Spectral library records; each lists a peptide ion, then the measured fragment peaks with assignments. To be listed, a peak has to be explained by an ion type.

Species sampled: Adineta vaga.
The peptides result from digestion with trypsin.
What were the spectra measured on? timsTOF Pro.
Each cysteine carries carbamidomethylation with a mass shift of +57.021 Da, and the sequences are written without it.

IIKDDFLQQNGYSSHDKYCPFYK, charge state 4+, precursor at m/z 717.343
• 378.131 → 84 = DDF internal
• 487.277 → 87 = b8++
• 491.215 → 80 = DDFL internal
• 551.303 → 123 = b9++
• 554.299 → 306 = y4+
• 585.325 → 148 = b5+
• 629.291 → 119 = y9++
• 664.294 → 107 = y10-NH3++
• 672.807 → 100 = y10++
• 714.326 → 200 = y5+
• 732.394 → 999 = b6+
• 797.860 → 117 = y12++
• 817.485 → 131 = a7+
• 826.364 → 447 = y13++
• 845.482 → 282 = b7+
• 874.867 → 147 = y14-NH3++
• 880.731 → 125 = y21+++
• 883.384 → 596 = y14++
• 938.411 → 57 = y15-H2O++
• 938.904 → 349 = y15-NH3++
• 947.414 → 283 = y15++
• 947.912 → 380 = y15++ isotope
• 973.532 → 253 = b8+
• 1002.932 → 235 = y16-NH3++
• 1005.477 → 121 = y7+
• 1011.445 → 157 = y16++
• 1101.587 → 82 = b9+
• 1120.505 → 124 = y8+
• 1256.545 → 56 = y20++
Chance of being right: 0.99

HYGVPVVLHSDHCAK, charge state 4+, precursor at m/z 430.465
• 273.134 → 90 = a2+
• 301.129 → 269 = b2+
• 340.125 → 59 = HSD internal
• 340.143 → 248 = b3-H2O+
• 350.221 → 170 = VLH internal
• 358.151 → 446 = b3+
• 378.181 → 75 = y3+
• 402.206 → 56 = b11+++
• 418.680 → 41 = y7-H2O++
• 421.542 → 64 = y11+++
• 427.685 → 318 = y7++
• 457.222 → 999 = b4+
• 484.223 → 133 = y8++
• 500.158 → 39 = SDHC internal
• 515.240 → 239 = y4+
• 533.756 → 100 = y9++
• 554.275 → 103 = b5+
• 583.290 → 72 = y10++
• 583.792 → 80 = y10++ isotope
• 612.252 → 62 = y5-H2O+
• 630.263 → 108 = y5+
• 631.819 → 40 = y11++
• 653.336 → 157 = b6+
• 699.283 → 53 = y6-H2O+
• 717.301 → 353 = y6+
• 836.344 → 108 = y7-H2O+
• 854.357 → 357 = y7+
• 967.442 → 148 = y8+
Chance of being right: 0.99

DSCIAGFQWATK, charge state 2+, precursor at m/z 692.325
• 246.128 → 67 = CI-CO internal
• 274.124 → 61 = CI internal
• 301.189 → 71 = y3-H2O+
• 319.197 → 120 = y3+
• 335.102 → 57 = a3+
• 345.087 → 463 = b3-H2O+
• 345.159 → 44 = CIA internal
• 363.098 → 464 = b3+
• 386.181 → 83 = QWA internal
• 404.195 → 79 = AGFQ internal
• 448.188 → 60 = a4+
• 476.180 → 104 = b4+
• 487.266 → 112 = y4-H2O+
• 505.276 → 228 = y4+
• 547.221 → 67 = b5+
• 582.291 → 58 = y10-H2O++
• 604.242 → 52 = b6+
• 615.328 → 101 = y5-H2O+
• 616.305 → 60 = y5-NH3+
• 633.330 → 193 = y5+
• 751.305 → 51 = b7+
• 780.406 → 116 = y6+
• 819.417 → 420 = y7-H2O+
• 837.425 → 631 = y7+
• 890.452 → 600 = y8-H2O+
• 908.461 → 999 = y8+
• 1003.534 → 207 = y9-H2O+
• 1021.553 → 230 = y9+
Chance of being right: 0.99